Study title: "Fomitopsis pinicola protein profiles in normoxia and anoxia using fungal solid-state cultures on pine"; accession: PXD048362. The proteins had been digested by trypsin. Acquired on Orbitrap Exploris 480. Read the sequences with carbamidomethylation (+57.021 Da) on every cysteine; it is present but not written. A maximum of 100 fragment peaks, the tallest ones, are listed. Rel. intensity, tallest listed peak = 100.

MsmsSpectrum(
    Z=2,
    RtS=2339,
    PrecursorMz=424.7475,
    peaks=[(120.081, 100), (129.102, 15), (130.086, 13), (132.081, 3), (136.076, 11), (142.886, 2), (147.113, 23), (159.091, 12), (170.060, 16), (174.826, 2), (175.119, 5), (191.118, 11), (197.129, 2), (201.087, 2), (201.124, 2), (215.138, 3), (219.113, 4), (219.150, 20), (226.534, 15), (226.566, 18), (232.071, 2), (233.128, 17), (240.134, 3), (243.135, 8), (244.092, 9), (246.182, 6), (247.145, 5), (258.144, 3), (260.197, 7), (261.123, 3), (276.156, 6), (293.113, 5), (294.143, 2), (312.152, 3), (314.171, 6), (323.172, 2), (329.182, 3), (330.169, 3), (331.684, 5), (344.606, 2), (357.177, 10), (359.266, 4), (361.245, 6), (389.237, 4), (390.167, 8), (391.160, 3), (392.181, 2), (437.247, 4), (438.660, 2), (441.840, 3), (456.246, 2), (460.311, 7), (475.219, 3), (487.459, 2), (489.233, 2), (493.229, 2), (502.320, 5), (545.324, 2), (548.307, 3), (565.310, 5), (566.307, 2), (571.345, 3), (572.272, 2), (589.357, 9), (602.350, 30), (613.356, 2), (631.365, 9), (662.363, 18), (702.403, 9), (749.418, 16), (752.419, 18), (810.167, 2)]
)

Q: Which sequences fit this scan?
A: VFGGELVK, probability 0.99

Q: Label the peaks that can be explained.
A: 120.081 Imm-F, 129.102 y1-H2O, 130.086 y1-NH3, 147.113 y1, 219.150 a2, 244.092 int(GGE), 246.182 y2, 247.145 b2, 357.177 int(GGEL), 359.266 y3, 391.160 int(FGGE), 545.324 y5, 602.350 y6, 749.418 y7

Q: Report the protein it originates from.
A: S-formylglutathione hydrolase (FOMPIDRAFT_150175, S8EG24, Fomitopsis schrenkii), residues 12 to 19.

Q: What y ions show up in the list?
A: y1, y2, y3, y5, y6 and y7.